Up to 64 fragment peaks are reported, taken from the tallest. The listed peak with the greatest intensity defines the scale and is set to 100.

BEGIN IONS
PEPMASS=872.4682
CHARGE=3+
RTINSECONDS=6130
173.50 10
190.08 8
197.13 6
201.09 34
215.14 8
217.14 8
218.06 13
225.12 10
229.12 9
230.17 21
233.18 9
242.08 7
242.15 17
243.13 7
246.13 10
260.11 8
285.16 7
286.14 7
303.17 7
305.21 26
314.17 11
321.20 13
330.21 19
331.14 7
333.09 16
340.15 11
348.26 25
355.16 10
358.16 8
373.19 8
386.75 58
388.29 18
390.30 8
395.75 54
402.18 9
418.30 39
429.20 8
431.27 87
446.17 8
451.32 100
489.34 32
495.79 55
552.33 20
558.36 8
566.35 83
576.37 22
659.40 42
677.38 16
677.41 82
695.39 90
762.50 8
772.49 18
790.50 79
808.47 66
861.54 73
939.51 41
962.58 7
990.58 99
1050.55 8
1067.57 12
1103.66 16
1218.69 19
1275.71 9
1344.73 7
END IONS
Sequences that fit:
  [TMTpro]-LASTLAELDGC[Carbamidomethyl]LQMLEDK[TMTpro] (prob. 0.99)
Modifications: a TMTpro tag on the N-terminus, carbamidomethylation on C11 and a TMTpro tag on K18
Monoisotopic mass: 2614.3843 Da
Precursor mass error: -0.6 ppm
Intensity explained: 73%
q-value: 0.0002
Protein: glutathione transferase (Gstt3, A0A8I6GKZ0)
Protein's organism: Rattus norvegicus
Residues whose order the peaks leave open: C11-L12
Labelled peaks:
197.13	internal TL-H2O
201.09	internal AE
215.14	internal TL
218.06	internal GC[Carbamidomethyl]
225.12	internal EL-H2O
229.12	internal LD
242.15	internal LQ
243.13	internal EL
260.11	internal QM
286.14	internal LDG
305.21	tag ion
314.17	internal LAE
331.14	internal GC[Carbamidomethyl]L
333.09	internal DGC[Carbamidomethyl]
340.15	internal ELD-H2O
358.16	internal ELD
373.19	internal LQM
390.30	a1+
402.18	internal C[Carbamidomethyl]LQ
418.30	b1+
429.20	internal AELD
446.17	internal LDGC[Carbamidomethyl]
451.32	y1+
489.34	b2+
558.36	b3-H2O+
566.35	y2+
576.37	b3+
659.40	b4-H2O+
677.38	y3-H2O+
677.41	b4+
695.39	y3+
762.50	a5+
772.49	b5-H2O+
790.50	b5+
808.47	y4+
861.54	b6+
939.51	y5+
962.58	a7+
990.58	b7+
1050.55	y6-NH3+
1067.57	y6+
1103.66	b8+
1218.69	b9+
1275.71	b10+

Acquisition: The specimen is from Rattus norvegicus. Sample details: material: whole brain. Digestion was done with trypsin. Instrument and fragmentation method: Orbitrap Fusion, HCD.